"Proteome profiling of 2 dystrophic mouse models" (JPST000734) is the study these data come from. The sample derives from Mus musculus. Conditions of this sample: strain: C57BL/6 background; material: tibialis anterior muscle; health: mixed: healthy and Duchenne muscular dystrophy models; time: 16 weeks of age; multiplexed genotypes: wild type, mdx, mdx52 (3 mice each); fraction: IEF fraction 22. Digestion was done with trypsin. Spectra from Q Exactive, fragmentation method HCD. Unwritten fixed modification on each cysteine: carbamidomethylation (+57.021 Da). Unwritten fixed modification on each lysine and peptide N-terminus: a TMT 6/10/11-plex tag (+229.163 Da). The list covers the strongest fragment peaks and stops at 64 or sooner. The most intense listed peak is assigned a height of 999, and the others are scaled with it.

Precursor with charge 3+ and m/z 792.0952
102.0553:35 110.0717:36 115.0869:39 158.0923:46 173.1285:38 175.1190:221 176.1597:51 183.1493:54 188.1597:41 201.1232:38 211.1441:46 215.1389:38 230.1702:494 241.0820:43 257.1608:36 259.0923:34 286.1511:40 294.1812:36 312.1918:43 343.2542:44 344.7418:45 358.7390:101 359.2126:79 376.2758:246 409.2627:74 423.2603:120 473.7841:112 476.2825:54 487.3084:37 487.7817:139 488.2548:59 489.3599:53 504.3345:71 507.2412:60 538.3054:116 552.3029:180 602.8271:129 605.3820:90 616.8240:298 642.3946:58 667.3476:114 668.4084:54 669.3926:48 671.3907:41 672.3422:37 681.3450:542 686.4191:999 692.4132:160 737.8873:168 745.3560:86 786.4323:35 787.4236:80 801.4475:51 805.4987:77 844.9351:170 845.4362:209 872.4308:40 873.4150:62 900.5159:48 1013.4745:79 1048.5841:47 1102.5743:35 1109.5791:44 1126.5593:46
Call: KEEEEEELVDPLTTVR (high, 99%)
Formula: C97[13C]8H174N22[15N]2O37 | Calculated mass: 2373.2681 Da | Precursor mass error: -1.8 ppm | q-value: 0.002 | Species: Mus musculus | Peptide ends: one end was not made by the enzyme
Matched peaks: [(102.0553, "immonium E"), (158.0923, "y1-NH3"), (173.1285, "internal TV-CO"), (175.1190, "y1"), (183.1493, "internal PL-CO"), (201.1232, "internal TV"), (211.1441, "internal PL"), (215.1389, "internal LT"), (230.1702, "tag ion"), (241.0820, "internal EE-H2O"), (257.1608, "y2-NH3"), (259.0923, "internal EE"), (294.1812, "internal PLT-H2O"), (312.1918, "internal PLT"), (358.7390, "b2²⁺"), (423.2603, "b3²⁺"), (476.2825, "y4"), (487.7817, "b4²⁺"), (552.3029, "b5²⁺"), (616.8240, "b6²⁺"), (668.4084, "y6-H2O"), (669.3926, "y6-NH3"), (672.3422, "b7-H2O²⁺"), (681.3450, "b7²⁺"), (686.4191, "y6"), (737.8873, "b8²⁺"), (787.4236, "b9²⁺"), (801.4475, "y7"), (844.9351, "b10²⁺"), (845.4362, "b10²⁺+i"), (900.5159, "y8")]